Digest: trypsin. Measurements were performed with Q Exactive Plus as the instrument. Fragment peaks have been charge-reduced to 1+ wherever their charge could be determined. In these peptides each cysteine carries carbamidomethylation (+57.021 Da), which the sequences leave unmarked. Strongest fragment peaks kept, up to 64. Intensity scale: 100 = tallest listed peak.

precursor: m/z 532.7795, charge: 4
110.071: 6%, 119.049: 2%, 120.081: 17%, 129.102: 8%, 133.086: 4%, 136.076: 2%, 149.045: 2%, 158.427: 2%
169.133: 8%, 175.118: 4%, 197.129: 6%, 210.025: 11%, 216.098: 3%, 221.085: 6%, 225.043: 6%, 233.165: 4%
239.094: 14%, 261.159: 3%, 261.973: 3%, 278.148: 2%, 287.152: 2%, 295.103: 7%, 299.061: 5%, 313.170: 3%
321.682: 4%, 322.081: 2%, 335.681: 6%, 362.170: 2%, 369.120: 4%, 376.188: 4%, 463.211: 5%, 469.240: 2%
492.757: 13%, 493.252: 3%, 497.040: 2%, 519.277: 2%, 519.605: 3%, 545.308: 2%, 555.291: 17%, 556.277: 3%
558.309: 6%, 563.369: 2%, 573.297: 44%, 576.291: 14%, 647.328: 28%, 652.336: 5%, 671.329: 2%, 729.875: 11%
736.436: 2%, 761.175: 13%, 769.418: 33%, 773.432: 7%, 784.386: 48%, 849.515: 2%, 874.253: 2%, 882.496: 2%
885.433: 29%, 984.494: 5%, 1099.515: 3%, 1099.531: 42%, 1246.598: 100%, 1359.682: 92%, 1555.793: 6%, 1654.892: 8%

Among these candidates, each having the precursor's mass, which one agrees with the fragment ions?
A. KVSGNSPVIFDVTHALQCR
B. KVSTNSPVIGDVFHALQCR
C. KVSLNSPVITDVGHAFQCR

A, KVSGNSPVIFDVTHALQCR.

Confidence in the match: 0.99
Matched peaks:
y1	175.118
y3	463.211
y4	576.291
y5	647.328
y6	784.386
y7	885.433
y8	984.494
y8^2	492.757
y9	1099.531
y10	1246.598
y11	1359.682
y12^2	729.875
y13	1555.793
y13^3	519.277
b6	573.297
b6^2	287.152
b7^2	335.681
b8	769.418
b9	882.496
b5-NH3	469.240
b6-H2O	555.291
b6-NH3	556.277
b6-H2O^2	278.148
b7-H2O	652.336
internal PV-CO	169.133
internal PV	197.129
internal IF-CO	233.165
internal IF	261.159
internal FDV	362.170
internal IFD	376.188
H immonium	110.071
F immonium	120.081